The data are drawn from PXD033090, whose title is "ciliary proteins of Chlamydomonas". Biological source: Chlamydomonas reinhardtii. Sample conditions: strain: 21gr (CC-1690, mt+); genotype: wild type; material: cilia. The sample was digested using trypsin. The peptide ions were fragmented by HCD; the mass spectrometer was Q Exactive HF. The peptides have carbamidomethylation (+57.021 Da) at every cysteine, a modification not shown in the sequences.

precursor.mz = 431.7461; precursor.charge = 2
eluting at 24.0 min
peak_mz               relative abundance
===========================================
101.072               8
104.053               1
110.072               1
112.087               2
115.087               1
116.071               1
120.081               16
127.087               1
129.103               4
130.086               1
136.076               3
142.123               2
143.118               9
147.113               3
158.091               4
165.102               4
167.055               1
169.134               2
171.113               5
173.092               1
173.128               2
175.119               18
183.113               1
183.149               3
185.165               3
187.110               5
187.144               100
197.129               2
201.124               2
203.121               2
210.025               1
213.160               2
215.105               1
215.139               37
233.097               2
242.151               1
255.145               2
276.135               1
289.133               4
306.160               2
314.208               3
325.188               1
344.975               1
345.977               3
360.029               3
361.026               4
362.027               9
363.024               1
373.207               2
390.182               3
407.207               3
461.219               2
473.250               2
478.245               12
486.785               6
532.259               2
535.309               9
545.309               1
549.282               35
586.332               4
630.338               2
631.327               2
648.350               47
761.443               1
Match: TLVAATMR (0.99)
Error: +4.0 ppm
Neutral mass: 861.478 Da
Assignments: a2 187.144 | y6 648.350 | b2 215.139 | y5 549.282 | y1 175.119 | y4 478.245 | int VA-28 143.118 | int VA 171.113 | y2-17 289.133 | y1-17 158.091 | int LV-28 185.165 | y3 407.207 | y3-17 390.182 | b3 314.208 | y6-17 631.327 | y6-18 630.338 | y4-17 461.219 | imm(R-17) 112.087 | int LV 213.160 | int TM 233.097 | y5-17 532.259 | b2-18 197.129 | y2 306.160 | imm(M) 104.053 | int VAA 242.151 | int AT 173.092